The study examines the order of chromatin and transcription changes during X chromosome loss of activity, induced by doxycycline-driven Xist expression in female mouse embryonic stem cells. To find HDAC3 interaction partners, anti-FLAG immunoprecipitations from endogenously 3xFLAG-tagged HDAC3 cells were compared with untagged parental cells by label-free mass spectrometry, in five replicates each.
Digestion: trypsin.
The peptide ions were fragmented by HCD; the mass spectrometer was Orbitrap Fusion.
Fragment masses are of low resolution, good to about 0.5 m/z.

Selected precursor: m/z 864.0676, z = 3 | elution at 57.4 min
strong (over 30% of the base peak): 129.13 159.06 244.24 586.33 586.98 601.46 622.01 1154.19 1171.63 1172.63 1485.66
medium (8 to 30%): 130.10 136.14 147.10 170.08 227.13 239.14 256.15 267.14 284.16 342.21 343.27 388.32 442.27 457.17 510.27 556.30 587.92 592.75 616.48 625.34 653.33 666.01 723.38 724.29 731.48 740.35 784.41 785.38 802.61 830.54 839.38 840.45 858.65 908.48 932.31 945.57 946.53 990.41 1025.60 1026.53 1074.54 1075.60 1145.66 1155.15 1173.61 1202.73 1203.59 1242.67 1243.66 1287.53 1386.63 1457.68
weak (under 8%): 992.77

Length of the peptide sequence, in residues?
Length: 22 residues.

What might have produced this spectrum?
- WPPEDDVC[Trioxidation]KTEAPEDVDLDLKK (85%)

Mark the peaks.
147.10 [y1]; 388.32 [y3]; 616.48 [y5]; 731.48 [y6]; 830.54 [y7]; 945.57 [y8]; 1074.54 [y9]; 1171.63 [y10]; 586.33 [y10^2]; 1242.67 [y11]; 622.01 [y11^2]; 1154.19 [y20^2]; 1202.73 [y21^2]; 284.16 [b2]; 510.27 [b4]; 625.34 [b5]; 740.35 [b6]; 839.38 [b7]; 990.41 [b8]; 129.13 [y1-H2O]; 666.01 [b11-H2O^2]; 256.15 [a2]; 159.06 [imm(W)]; 946.53 [y8+i]; 1075.60 [y9+i]; 1172.63 [y10+i]; 1243.66 [y11+i]

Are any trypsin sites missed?
2 in total, after K9 and K21.

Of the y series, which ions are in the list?
y1, y3, y5, y6, y7, y8, y9, y10, y11, y20 and y21.

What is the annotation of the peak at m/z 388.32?
m/z 388.32 is assigned as y3, that is, the last 3 residues (LKK), charge 1+.